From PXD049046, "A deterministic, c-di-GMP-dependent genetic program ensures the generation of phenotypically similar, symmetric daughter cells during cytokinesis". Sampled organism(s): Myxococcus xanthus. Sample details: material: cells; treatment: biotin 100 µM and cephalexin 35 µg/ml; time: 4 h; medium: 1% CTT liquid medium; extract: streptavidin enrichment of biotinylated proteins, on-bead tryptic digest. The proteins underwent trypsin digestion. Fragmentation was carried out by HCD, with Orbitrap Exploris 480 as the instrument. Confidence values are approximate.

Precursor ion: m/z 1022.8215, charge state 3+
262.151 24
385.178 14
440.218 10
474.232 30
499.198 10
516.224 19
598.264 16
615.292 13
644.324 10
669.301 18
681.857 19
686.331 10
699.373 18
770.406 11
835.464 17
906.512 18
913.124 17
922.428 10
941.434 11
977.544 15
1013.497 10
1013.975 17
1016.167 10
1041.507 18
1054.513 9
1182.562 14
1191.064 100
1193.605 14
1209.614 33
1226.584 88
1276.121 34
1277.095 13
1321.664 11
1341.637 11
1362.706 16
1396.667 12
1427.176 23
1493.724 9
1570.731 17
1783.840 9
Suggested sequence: NVGNMVAPSDSKGQSTGDQSEAAALEFSLR 0.90
Backbone bonds with an ion: 12 of 29; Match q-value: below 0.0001; Precursor neutral mass: 3065.443 Da; Residues the ladder does not order: N1-V2, G3-N4, P8-D10, S11-T16, G17-D18, S20-E21, A24-R30
Matched peaks:
y7	835.464
y8 +A	906.512
y9 +A	977.544
y11 +SE	1193.605
y12 +Q	1321.664
y14 +GD	1493.724
y20^2	1041.507
y23^2 +PSD	1191.064
y24^2 +A	1226.584
y25^2 +V	1276.121
y26^2 +M	1341.637
y28^2 +GN	1427.176
b4	385.178
b5 +M	516.224
b6 +V	615.292
b7 +A	686.331
b5-NH3	499.198
b6-NH3	598.264
b7-NH3	669.301
b12-H2O	1182.562